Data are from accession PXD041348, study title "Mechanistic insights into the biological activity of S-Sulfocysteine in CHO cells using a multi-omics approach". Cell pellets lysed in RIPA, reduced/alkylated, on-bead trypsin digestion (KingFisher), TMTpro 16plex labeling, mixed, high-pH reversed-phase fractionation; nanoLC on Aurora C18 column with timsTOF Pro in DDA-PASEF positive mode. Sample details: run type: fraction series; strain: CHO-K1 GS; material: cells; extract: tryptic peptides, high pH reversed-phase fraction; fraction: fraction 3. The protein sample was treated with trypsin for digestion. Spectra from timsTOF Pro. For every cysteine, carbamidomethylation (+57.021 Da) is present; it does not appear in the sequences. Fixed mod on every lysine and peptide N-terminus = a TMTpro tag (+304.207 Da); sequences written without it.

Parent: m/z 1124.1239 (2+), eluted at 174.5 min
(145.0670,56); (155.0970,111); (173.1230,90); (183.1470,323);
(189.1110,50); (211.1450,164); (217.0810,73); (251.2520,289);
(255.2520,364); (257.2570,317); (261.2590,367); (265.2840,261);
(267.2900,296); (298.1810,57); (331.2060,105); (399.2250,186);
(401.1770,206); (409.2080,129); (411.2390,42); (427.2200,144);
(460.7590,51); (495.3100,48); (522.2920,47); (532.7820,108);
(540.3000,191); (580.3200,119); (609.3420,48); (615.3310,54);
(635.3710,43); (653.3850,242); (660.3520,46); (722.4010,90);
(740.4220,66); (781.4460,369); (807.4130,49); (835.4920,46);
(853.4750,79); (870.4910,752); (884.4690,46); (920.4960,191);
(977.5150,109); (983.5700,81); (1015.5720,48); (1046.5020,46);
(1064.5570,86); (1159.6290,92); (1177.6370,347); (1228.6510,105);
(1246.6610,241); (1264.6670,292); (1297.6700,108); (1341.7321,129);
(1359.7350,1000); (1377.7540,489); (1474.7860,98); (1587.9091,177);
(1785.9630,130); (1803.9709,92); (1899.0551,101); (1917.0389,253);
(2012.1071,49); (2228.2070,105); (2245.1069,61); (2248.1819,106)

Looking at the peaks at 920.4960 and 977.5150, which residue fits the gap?
The step is 57.0190; glycine (G) has residue mass 57.0215 and matches it.

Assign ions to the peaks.
- 660.3520: y6
- 870.4910: y8 +PL
- 983.5700: y9 +L
- 807.4130: b6
- 920.4960: b7 +L
- 977.5150: b8 +G
- 1064.5570: b9 +S
- 1177.6370: b10 +I
- 1264.6670: b11 +S
- 1377.7540: b12 +L
- 1474.7860: b13 +P
- 1587.9091: b14 +L
- 1803.9709: b16 +SE
- 1917.0389: b17 +L
- 853.4750: y8-NH3
- 1159.6290: b10-H2O
- 1246.6610: b11-H2O
- 1359.7350: b12-H2O
- 1785.9630: b16-H2O
- 1899.0551: b17-H2O
- 2012.1071: b18-H2O
- 183.1470: internal LP-CO
- 211.1450: internal LP
- 217.0810: internal SE
- 427.2200: internal PLSE
- 540.3000: internal PLSEL
- 653.3850: internal PLSELL

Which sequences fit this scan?
GEGTGTLGSISLPLSELLQA
Certainty: 99%

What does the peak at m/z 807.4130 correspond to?
The signal at m/z 807.4130 corresponds to b6, namely the first 6 residues (GEGTGT), charge 1+.